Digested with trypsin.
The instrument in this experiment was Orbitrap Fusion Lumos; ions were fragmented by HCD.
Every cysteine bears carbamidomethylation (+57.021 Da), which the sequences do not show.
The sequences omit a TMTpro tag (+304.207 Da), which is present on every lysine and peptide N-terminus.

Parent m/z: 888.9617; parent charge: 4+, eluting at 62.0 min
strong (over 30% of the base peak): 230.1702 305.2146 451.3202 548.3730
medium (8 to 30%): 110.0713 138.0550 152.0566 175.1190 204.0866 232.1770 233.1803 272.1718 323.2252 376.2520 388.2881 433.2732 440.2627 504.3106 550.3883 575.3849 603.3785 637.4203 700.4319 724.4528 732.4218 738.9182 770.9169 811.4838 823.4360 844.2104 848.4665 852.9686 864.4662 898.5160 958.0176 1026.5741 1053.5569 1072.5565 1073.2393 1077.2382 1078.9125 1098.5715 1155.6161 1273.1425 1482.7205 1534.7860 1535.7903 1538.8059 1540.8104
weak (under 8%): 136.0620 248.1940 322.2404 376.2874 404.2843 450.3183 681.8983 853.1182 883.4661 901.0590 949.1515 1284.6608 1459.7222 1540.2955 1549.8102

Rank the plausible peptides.
QAVEM[Oxidation]KNDKS[Phospho]EEEQSSSSVK (high)

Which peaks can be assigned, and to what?
tag ion at 305.2146; b1 at 433.2732; y1 at 451.3202; b2 at 504.3106; y2 at 550.3883; a3 at 575.3849; b3 at 603.3785; y3 at 637.4203; y4 at 724.4528; b4 at 732.4218; b8++ at 770.9169; y5 at 811.4838; int(EM[Oxidation]KN) at 823.4360; parent-H3PO4++++ at 864.4662; y6 at 898.5160; y12-H3PO4++ at 958.0176; y7 at 1026.5741; y14-H3PO4++ at 1072.5565; y8 at 1155.6161; y9 at 1284.6608; y11-H3PO4 at 1482.7205

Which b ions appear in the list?
b1, b2, b3, b4 and b8.

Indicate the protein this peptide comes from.
Heterogeneous nuclear ribonucleoproteins C1/C2 (HNRNPC, P07910), residues 224 to 243.

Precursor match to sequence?
The error is +0.1 ppm relative to the theoretical m/z of 888.9616.

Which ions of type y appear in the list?
y1, y2, y3, y4, y5, y6, y7, y8 and y9.